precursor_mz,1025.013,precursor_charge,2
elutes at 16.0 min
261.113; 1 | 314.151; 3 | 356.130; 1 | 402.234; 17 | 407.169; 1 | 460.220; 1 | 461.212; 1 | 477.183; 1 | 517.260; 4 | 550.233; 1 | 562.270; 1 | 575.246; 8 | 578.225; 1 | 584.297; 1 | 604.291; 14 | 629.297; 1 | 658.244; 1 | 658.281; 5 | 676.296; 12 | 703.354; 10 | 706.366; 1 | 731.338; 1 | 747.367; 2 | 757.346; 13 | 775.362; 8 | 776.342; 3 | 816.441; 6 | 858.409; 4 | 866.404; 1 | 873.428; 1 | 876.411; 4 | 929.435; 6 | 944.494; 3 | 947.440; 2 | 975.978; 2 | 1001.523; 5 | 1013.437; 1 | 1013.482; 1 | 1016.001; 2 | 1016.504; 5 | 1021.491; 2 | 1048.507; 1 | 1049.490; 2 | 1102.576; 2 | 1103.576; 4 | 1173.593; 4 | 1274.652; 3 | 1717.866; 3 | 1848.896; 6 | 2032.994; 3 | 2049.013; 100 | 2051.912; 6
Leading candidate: VTMQDTVTATGQIVSDPASK
Confidence: 99%
Lower-ranked matches: none
Chemical formula: C85H145N23O33S | Protein match: Outer membrane autotransporter barrel domain protein (Amuc_0687, B2UPY9) | Taxon: Akkermansia muciniphila | Measured neutral mass: 2048.011 Da | Termini: one end was not made by the enzyme | Order taken from the database: V1-T2, P17-K20
Interpreted peaks:
261.113; 1 [none] | 314.151; 3 [b3-H2O] | 356.130; 1 [none] | 402.234; 17 [y4] | 407.169; 1 [none] | 460.220; 1 [b4] | 461.212; 1 [none] | 477.183; 1 [none] | 517.260; 4 [y5] | 550.233; 1 [none] | 562.270; 1 [none] | 575.246; 8 [b5] | 578.225; 1 [none] | 584.297; 1 [none] | 604.291; 14 [y6] | 629.297; 1 [none] | 658.244; 1 [none] | 658.281; 5 [b6-H2O] | 676.296; 12 [b6] | 703.354; 10 [y7] | 706.366; 1 [none] | 731.338; 1 [none] | 747.367; 2 [a7] | 757.346; 13 [b7-H2O] | 775.362; 8 [b7] | 776.342; 3 [none] | 816.441; 6 [y8] | 858.409; 4 [b8-H2O] | 866.404; 1 [none] | 873.428; 1 [none] | 876.411; 4 [b8] | 929.435; 6 [b9-H2O] | 944.494; 3 [y9] | 947.440; 2 [b9] | 975.978; 2 [none] | 1001.523; 5 [y10] | 1013.437; 1 [none] | 1013.482; 1 [none] | 1016.001; 2 [prec-H2O++] | 1016.504; 5 [prec-NH3++] | 1021.491; 2 [none] | 1048.507; 1 [b10] | 1049.490; 2 [none] | 1102.576; 2 [y11] | 1103.576; 4 [none] | 1173.593; 4 [y12] | 1274.652; 3 [y13] | 1717.866; 3 [y17] | 1848.896; 6 [y18] | 2032.994; 3 [none] | 2049.013; 100 [prec] | 2051.912; 6 [none]

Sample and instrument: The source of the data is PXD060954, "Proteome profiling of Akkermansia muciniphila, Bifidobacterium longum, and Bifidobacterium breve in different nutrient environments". Sample: Akkermansia muciniphila ATCC BAA-835. Experimental condition: strain: ATCC BAA-835; treatment: monoculture; medium: BHI base medium; material: cell pellet; time: 24 h. Digest: trypsin. Tandem mass spectra were obtained on timsTOF Pro.